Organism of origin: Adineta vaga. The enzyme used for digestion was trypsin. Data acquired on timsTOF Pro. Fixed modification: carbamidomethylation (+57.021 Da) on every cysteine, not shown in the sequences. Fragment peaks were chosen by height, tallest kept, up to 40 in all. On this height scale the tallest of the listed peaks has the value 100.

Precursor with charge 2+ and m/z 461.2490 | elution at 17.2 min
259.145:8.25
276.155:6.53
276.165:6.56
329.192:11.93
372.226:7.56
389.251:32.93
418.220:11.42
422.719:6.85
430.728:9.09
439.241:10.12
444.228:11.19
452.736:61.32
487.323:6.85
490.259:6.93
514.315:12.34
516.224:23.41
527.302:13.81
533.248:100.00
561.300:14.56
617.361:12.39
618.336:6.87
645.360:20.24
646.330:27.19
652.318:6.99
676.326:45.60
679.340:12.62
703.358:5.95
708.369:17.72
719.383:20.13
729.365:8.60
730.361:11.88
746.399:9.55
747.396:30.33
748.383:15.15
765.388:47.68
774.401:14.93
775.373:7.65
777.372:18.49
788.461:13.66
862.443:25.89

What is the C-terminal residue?
Arginine, R.

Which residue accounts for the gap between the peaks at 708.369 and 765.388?
Gap: 57.019 | Match: glycine (G) | Residue mass: 57.021

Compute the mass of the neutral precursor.
920.483 Da [(m/z − 1.00728) × 2].

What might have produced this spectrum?
RGFGDLTR
Estimated confidence: almost certain

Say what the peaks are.
276.165 is y2, 389.251 is y3, 561.300 is y5, 708.369 is y6, 765.388 is y7, 418.220 is b4, 533.248 is b5, 646.330 is b6, 372.226 is y3-NH3, 516.224 is b5-NH3, 729.365 is b7-H2O, 618.336 is a6, 452.736 is precursor-NH3^2